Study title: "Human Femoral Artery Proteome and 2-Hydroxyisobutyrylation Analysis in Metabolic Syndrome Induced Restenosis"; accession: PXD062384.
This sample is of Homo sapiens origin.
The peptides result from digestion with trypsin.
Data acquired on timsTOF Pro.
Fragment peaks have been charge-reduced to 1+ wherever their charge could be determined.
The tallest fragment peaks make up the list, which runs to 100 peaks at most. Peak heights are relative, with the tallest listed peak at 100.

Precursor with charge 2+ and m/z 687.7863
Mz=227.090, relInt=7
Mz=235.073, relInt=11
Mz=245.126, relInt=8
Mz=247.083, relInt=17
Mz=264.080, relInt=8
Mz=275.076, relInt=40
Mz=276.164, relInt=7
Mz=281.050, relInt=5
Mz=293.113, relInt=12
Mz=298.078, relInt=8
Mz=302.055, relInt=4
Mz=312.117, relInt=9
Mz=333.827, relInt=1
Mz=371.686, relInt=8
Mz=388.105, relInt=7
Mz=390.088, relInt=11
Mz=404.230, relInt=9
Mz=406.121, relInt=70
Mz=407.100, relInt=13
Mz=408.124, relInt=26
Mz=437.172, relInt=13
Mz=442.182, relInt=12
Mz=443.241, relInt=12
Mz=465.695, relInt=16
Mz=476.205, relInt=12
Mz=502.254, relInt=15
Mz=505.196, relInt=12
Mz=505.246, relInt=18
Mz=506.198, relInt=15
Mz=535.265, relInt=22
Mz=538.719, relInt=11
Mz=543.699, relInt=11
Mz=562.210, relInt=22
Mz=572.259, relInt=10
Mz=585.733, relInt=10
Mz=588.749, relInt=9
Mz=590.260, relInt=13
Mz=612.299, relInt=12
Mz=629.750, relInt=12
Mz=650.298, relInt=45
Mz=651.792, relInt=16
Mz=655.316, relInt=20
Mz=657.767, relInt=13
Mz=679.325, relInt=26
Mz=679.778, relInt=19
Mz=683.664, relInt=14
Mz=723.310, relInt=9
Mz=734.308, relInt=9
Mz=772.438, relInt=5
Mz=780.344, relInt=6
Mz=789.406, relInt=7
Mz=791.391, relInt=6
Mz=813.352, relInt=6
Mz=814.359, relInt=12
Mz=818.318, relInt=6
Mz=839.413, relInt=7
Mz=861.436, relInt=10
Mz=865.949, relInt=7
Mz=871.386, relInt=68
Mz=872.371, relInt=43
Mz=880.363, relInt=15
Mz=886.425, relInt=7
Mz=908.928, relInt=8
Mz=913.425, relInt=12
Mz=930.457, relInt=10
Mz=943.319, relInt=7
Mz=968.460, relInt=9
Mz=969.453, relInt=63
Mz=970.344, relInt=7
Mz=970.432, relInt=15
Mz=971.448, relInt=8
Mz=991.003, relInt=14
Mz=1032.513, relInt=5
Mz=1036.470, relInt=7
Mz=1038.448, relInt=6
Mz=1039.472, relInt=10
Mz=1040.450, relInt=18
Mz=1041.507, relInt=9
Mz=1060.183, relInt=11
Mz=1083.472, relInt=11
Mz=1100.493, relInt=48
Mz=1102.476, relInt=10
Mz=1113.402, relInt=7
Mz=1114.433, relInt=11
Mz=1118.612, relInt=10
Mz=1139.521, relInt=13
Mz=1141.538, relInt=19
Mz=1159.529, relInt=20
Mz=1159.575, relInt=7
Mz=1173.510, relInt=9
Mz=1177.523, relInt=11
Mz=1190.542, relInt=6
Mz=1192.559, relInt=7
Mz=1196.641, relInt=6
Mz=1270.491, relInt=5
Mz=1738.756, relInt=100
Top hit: NC[Carbamidomethyl]MVGYDMGATR
Probability: 0.99
Modifications: carbamidomethylation on C2; Theoretical neutral mass: 1373.5526 Da; Error: +3.9 ppm; Bonds covered: 8 of 11; Measured neutral mass: 1373.558 Da
Fragment annotation: 276.164: y2; 404.230: y4; 535.265: y5; 650.298: y6; 813.352: y7; 969.453: y9; 1100.493: y10; 275.076: b2; 406.121: b3; 505.196: b4; 562.210: b5; 1083.472: y10-NH3; 388.105: b3-H2O; 247.083: a2